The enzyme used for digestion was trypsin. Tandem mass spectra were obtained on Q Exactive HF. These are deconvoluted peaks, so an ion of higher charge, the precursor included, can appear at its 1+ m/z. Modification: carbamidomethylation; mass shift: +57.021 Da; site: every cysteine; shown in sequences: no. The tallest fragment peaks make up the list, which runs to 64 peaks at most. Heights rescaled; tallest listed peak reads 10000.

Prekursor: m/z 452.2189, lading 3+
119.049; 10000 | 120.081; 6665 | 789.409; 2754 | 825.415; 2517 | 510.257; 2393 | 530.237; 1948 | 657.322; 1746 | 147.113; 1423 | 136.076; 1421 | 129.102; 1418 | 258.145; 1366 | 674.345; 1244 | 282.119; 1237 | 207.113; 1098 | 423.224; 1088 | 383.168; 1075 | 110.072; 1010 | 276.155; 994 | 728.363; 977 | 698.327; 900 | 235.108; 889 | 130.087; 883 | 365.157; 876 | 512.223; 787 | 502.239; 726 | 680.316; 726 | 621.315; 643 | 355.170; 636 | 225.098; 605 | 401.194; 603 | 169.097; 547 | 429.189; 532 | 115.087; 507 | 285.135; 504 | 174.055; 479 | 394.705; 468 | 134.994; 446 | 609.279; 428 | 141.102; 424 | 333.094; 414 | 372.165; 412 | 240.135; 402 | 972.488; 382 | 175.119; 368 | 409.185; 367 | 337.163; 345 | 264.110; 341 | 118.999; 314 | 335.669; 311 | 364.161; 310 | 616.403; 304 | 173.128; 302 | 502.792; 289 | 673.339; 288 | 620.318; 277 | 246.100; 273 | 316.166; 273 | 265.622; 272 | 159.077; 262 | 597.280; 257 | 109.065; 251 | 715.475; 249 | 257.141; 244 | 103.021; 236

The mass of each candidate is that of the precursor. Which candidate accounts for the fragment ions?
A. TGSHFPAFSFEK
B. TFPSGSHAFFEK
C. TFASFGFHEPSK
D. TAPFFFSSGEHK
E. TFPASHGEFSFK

A, sequence TGSHFPAFSFEK. b and y ions that find a matching peak: 13 for A, 3 for B, 2 for C, 2 for D and 3 for E.

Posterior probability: 0.99
Marked peaks: {"H immonium": 110.07, "F immonium": 120.08, "y(1)-H2O": 129.10, "y(1)-NH3": 130.09, "internal-PA-CO": 141.10, "y(1)": 147.11, "b(2)": 159.08, "internal-PA": 169.10, "internal-FS-CO": 207.11, "internal-SH": 225.10, "internal-FS": 235.11, "internal-HF-CO": 257.14, "y(2)-H2O": 258.15, "internal-GSH-H2O": 264.11, "b(5) 2+": 265.62, "y(2)": 276.16, "internal-GSH": 282.12, "internal-HF": 285.14, "internal-FPA": 316.17, "a(4)": 355.17, "b(4)-H2O": 365.16, "internal-SHF": 372.17, "b(4)": 383.17, "y(3)": 423.22, "internal-GSHF": 429.19, "a(5)": 502.24, "y(4)": 510.26, "b(5)-H2O": 512.22, "b(5)": 530.24, "b(6)-H2O": 609.28, "y(5)": 657.32, "b(7)-H2O": 680.32, "b(7)": 698.33, "y(6)": 728.36, "y(7)": 825.42, "y(8)": 972.49}